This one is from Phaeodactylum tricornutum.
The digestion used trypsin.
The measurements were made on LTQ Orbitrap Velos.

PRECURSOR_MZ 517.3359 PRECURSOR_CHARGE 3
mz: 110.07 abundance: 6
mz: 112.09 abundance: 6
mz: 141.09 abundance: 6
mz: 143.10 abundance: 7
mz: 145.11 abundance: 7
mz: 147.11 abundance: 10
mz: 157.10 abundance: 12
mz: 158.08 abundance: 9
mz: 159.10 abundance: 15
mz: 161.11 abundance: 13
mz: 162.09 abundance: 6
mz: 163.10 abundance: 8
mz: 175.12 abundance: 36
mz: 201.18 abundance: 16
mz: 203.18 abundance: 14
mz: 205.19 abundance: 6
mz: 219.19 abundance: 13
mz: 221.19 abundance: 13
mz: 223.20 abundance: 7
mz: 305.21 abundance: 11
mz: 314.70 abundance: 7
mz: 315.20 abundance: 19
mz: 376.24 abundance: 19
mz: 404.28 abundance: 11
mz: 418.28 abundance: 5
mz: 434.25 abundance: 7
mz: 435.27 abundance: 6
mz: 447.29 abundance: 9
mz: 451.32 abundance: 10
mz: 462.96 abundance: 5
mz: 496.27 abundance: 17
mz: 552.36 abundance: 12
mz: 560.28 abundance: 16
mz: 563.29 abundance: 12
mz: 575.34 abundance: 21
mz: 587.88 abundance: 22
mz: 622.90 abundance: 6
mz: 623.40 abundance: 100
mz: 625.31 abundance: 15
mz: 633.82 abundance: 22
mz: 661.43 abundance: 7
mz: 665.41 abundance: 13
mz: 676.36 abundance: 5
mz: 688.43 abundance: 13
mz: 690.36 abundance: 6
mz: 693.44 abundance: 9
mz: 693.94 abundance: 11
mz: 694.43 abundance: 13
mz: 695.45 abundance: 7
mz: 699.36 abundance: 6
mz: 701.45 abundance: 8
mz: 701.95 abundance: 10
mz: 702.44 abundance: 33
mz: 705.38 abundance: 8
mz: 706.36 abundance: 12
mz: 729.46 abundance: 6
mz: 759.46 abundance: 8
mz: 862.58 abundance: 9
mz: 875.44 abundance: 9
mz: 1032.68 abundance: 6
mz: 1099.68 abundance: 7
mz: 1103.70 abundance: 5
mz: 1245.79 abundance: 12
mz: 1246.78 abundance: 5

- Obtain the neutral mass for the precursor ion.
  Mass (neutral) 1548.986 Da, computed as (m/z − 1.00728) × 3.

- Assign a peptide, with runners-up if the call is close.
  [+304.2054]-AAAGLALAK[+304.2054]R (almost certain)

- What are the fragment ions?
  immonium R-17 112.09, y1 175.12, b1 376.24, b2 447.29, y8^2 552.36, b4 575.34, y9^2 587.88, y3-17 661.43, b5 688.43, b6 759.46, y5 862.58, y7 1032.68, y8 1103.70

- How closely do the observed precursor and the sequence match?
  Calculated m/z 517.3381 implies an error of -4.3 ppm.

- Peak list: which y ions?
  y1, y5, y7, y8 and y9.